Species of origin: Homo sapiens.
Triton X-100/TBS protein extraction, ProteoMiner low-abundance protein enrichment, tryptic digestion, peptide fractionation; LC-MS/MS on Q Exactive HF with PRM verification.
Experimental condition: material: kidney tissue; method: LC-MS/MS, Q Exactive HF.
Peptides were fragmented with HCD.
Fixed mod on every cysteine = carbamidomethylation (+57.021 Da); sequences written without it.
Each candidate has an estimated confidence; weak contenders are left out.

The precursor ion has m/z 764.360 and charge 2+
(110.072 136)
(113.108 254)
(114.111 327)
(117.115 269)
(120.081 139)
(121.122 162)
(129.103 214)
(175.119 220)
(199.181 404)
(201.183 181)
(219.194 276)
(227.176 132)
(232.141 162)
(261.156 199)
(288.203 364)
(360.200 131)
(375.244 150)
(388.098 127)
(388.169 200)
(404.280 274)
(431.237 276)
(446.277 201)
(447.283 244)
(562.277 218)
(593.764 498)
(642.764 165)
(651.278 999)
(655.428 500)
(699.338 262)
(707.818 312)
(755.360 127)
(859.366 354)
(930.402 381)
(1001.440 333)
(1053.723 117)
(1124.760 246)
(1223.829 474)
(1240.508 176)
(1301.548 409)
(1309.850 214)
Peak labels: 175.12 y1; 232.14 y2; 360.20 y3; 431.24 y4; 562.28 y5; 699.34 y6; 859.37 y7; 930.40 y8; 1001.44 y9; 593.76 y11^2; 1301.55 y12; 651.28 y12^2; 707.82 y13^2; 227.18 b2; 642.76 y12-NH3^2; 199.18 a2; 755.36 p-H2O^2; 110.07 immonium H
First choice: LLN[Deamidated]GQAACHMAQGR 0.99
Formula: C61H102N22O20S2; Theoretical neutral mass: 1526.7082 Da; Share of listed intensity explained: 51%; Measured neutral mass: 1526.705 Da; Residues the ladder does not order: G4-Q5